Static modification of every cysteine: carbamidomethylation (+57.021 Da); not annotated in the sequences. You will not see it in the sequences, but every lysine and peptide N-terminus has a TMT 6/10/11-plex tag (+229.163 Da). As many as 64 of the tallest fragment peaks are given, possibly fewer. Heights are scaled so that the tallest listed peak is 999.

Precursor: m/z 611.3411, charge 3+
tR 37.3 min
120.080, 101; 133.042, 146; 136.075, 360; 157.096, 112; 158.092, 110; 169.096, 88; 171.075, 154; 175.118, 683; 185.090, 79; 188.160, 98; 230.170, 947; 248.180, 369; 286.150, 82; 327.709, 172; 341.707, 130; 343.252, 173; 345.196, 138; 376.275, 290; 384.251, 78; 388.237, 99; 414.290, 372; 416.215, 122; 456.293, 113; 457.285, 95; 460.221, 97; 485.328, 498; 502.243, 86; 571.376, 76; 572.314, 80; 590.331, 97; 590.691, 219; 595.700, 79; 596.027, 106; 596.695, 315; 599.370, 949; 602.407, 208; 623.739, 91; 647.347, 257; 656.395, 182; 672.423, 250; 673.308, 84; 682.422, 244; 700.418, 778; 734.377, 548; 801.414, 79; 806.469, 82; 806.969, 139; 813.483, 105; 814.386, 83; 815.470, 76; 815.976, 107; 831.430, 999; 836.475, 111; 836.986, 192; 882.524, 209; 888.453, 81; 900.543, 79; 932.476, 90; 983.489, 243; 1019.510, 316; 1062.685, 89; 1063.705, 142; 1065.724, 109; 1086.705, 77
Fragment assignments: 157.10 is internal PS-CO, 158.09 is y1-NH3, 175.12 is y1, 185.09 is internal PS, 230.17 is tag ion, 286.15 is y2-NH3, 343.25 is b1, 414.29 is b2, 416.22 is y8++, 485.33 is b3, 571.38 is a4, 572.31 is y5-H2O, 599.37 is b4, 647.35 is y6, 672.42 is a5, 700.42 is b5, 734.38 is y7, 831.43 is y8, 882.52 is b7-H2O, 932.48 is y9, 1019.51 is y10
Matches:
  LAANTLSTPSGSSLQR | firm, 99%
Modified residues: only the fixed ones
Theoretical neutral mass: 1831.0002 Da
Precursor error: +0.7 ppm
Explained intensity: 56%
Bond coverage: 11 of 15
Protein's organism: Homo sapiens

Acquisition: Species of origin: Homo sapiens. Sample details: strain: SaOS-2; material: osteosarcoma cells; tmt mix: MST4 overexpression and empty vector control, three replicates each. The digestion used trypsin. Instrument: Orbitrap Fusion, HCD.